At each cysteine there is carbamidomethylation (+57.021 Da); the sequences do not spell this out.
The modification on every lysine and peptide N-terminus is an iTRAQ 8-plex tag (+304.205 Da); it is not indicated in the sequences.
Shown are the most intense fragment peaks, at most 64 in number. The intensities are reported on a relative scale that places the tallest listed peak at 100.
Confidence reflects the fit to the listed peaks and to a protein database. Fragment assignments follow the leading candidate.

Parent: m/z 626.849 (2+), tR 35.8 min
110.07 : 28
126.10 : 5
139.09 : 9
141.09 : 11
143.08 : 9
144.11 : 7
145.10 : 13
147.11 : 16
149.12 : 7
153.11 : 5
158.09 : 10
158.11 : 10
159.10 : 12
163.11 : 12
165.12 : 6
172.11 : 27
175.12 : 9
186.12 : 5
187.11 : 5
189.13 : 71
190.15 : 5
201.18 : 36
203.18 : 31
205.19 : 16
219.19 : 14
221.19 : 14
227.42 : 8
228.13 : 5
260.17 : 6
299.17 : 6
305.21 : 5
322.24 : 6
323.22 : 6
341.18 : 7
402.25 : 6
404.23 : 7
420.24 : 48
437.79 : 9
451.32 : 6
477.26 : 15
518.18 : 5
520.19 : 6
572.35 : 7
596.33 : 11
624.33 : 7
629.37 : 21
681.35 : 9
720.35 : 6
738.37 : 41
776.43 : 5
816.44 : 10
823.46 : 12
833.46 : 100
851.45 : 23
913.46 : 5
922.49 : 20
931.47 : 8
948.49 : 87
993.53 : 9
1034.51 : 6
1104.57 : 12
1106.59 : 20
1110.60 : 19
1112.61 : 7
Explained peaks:
833.46  y9
189.13  y1
420.24  b1
738.37  b5
172.11  y1-17
851.45  b6
629.37  y7
922.49  b7
477.26  b2
823.46  a6
596.33  a3
816.44  y9-17
993.53  b8
681.35  b4
143.08  internal AA
572.35  y6
624.33  b3
720.35  b5-18
260.17  y2
299.17  internal GGLA
402.25  y4
305.21  cleaved tag
228.13  internal GGL
Assignment: DGFGGLAAAR[Methyl] - 90%
Mods: methylation on R10 | Calculated mass: 1251.6878 Da | Backbone bonds with an ion: 9 of 9 | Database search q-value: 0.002 | Protein: Far upstream element binding protein 3 (FUBP3, A0A452GB61) | Location: 320-329 | Taxon: Capra hircus | Order not fixed by the main ion series: none

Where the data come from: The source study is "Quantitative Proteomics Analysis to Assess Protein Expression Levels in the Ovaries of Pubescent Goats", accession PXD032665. Organism: Capra hircus. Ovarian proteins extracted, trypsin digested, iTRAQ labelled and pooled; Easy-nLC 1200 C18 nano-LC (60 min gradient) coupled to Orbitrap Exploris 480, nano-ESI positive, data-dependent acquisition with HCD. Sample conditions: strain: Anhui white goat; material: ovary; itraq mix: prepubertal and pubertal ovaries. Protease used: trypsin.